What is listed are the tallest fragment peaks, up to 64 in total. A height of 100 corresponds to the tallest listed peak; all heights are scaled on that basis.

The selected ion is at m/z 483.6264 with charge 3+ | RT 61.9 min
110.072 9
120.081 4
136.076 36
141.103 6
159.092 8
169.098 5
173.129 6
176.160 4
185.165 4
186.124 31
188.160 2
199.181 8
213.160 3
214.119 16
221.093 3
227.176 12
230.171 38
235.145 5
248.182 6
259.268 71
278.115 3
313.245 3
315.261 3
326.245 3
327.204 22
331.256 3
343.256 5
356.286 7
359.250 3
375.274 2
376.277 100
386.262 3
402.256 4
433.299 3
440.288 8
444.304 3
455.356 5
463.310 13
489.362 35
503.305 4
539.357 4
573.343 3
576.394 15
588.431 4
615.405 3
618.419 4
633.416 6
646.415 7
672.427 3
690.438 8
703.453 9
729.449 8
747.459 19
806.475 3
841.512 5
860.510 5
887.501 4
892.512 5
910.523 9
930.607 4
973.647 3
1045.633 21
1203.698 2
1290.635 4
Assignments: 376.28: y1, 489.36: y2, 576.39: y3, 633.42: y4, 690.44: y5, 747.46: y6, 910.52: y7, 214.12: b2, 327.20: b3, 440.29: b4, 539.36: b5, 359.25: y1-17, 615.41: y4-18, 672.43: y5-18, 729.45: y6-18, 892.51: y7-18, 186.12: a2, 185.17: internal-VL-28, 199.18: internal-LL-28, 213.16: internal-VL, 221.09: internal-YG, 227.18: internal-LL, 278.12: internal-YGG, 326.25: internal-VLL, 136.08: imm Y, 230.17: tag ion
Proposed peptide: NVLLVYGGGSIK[+229.1629], probability 99%
PTMs: a TMT 6/10/11-plex tag on K12
Molecular formula: C64[13C]4H114N15[15N]O18
Theoretical neutral mass: 1447.8602 Da
Error: -1.9 ppm
Explained intensity: 61%
Bonds covered: 10 of 11
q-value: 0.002
Neutral mass: 1447.857 Da

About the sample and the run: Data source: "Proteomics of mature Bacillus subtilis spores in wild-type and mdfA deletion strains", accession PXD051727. Sample origin: Bacillus subtilis PY79. Proteins were subjected to digestion with trypsin. The spectra were recorded on Orbitrap Fusion.